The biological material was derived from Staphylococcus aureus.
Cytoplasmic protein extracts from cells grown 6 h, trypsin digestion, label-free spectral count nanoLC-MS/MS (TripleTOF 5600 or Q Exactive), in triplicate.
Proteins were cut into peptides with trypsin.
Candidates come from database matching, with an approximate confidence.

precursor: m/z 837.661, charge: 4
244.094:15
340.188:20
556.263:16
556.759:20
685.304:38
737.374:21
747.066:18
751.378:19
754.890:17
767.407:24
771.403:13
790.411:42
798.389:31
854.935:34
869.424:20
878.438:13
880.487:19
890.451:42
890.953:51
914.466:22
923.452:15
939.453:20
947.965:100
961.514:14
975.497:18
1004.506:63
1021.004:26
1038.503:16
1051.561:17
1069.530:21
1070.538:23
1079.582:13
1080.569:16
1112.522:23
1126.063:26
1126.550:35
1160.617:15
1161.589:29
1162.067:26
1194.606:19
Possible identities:
1. EVPELTDEIANELDAEANTVDEYKENLRK - 90%
PTMs: none | Chemical formula: C142H227N37O56 | Monoisotopic mass: 3346.6052 Da | Matched intensity: 49% | Backbone bonds with an ion: 9 of 28 | Species: Staphylococcus aureus | Order not shown by the fragments: E1-A10, N11-E12, N18-V20, E22-K29
Peaks accounted for: 340.188 internal PEL, 556.263 internal PELTD, 685.304 internal PELTDE, 754.890 y12++, 790.411 y13++, 854.935 y14++, 890.451 y15++, 890.953 y15++ M+1, 939.453 y16-NH3++, 947.965 y16++, 1004.506 y17++, 1079.582 y8, 1126.063 y19++, 1194.606 y9